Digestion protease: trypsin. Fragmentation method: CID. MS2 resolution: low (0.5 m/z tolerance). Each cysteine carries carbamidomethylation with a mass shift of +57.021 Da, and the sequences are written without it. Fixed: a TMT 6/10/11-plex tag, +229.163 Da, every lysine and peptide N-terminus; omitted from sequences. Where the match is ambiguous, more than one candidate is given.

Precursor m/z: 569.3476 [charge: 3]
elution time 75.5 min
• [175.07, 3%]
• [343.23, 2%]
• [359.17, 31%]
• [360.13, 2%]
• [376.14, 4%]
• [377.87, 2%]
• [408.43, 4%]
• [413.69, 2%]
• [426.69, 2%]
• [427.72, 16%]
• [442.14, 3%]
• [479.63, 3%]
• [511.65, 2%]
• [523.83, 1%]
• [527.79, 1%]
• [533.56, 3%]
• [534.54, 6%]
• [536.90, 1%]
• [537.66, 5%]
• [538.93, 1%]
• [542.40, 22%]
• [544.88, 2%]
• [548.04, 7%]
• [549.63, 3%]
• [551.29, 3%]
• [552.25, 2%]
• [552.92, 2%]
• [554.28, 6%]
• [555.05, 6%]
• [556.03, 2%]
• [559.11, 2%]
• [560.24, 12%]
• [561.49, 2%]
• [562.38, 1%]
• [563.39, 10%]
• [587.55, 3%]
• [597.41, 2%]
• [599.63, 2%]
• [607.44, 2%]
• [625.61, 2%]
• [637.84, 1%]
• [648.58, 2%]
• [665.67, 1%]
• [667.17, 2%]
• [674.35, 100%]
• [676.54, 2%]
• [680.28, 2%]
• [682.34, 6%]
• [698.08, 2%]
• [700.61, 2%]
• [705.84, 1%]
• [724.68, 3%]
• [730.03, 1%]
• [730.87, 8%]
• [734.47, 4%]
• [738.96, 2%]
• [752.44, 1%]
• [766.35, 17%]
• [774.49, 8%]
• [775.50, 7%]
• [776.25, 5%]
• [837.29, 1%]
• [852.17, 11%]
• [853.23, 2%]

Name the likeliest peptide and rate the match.
LVQQRPALPDLAR, firm

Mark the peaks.
y1	175.07
b1	343.23
y3	359.17
y3 13C	360.13
b5++	427.72
b2	442.14
a3	542.40
y5-NH3	554.28
p-H2O+++	563.39
b10++	674.35
b4-H2O	680.28
y12++	682.34
b11++	730.87
b12++	766.35
y8	852.17
y8 13C	853.23

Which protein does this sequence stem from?
HEAT repeat-containing protein 3 (Heatr3, Q8BQM4), residues 65 to 77.

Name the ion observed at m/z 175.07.
m/z: 175.07 | Ion: y1 | Description: the last residue (R), charge 1+

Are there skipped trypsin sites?
It has none.